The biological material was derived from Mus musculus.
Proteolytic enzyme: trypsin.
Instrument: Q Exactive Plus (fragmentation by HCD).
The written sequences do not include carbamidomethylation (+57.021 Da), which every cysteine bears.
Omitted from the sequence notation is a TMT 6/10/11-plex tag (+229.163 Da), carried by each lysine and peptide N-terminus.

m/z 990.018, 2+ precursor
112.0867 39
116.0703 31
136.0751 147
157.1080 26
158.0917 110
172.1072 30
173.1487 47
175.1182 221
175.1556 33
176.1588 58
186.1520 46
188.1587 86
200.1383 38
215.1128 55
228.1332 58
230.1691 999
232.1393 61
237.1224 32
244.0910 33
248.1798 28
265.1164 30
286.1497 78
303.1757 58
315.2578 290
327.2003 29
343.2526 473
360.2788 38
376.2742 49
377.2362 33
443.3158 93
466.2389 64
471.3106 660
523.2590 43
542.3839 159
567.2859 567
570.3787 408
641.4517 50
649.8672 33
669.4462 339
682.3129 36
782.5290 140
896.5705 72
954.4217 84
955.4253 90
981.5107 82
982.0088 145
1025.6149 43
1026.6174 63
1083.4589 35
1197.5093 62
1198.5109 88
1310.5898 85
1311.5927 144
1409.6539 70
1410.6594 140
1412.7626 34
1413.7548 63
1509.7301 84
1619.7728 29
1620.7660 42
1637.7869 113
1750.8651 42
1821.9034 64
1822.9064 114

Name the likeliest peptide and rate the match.
  LQVVLNESNADTYAGR [near certain]

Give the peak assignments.
112.0867 [R-NH3 immonium], 136.0751 [Y immonium], 157.1080 [y_1-H2O], 158.0917 [y_1-NH3], 175.1182 [y_1], 200.1383 [QV-CO internal], 215.1128 [y_2-NH3], 228.1332 [QV internal], 230.1691 [intact tag], 232.1393 [y_2], 237.1224 [TY-CO internal], 244.0910 [NE internal], 265.1164 [TY internal], 286.1497 [y_3-NH3], 303.1757 [y_3], 315.2578 [a_1], 327.2003 [QVV internal], 343.2526 [b_1], 443.3158 [a_2], 466.2389 [y_4], 471.3106 [b_2], 542.3839 [a_3], 567.2859 [y_5], 570.3787 [b_3], 641.4517 [a_4], 669.4462 [b_4], 682.3129 [y_6], 782.5290 [b_5], 896.5705 [b_6], 954.4217 [y_9], 955.4253 [y_9 M+1], 981.5107 [p-NH3(2+)], 982.0088 [p-NH3(2+) M+1], 1025.6149 [b_7], 1083.4589 [y_10], 1197.5093 [y_11], 1198.5109 [y_11 M+1], 1310.5898 [y_12], 1409.6539 [y_13], 1412.7626 [b_11]

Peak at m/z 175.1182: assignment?
That's y_1 at m/z 175.1182, in other words the last residue (R), charge 1+.

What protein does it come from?
Structural maintenance of chromosomes flexible hinge domain-containing protein 1 (Smchd1, Q6P5D8), residues 792 to 807.

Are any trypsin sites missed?
Missed sites: 0.

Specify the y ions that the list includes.
y1, y2, y3, y4, y5, y6, y9, y10, y11, y12 and y13.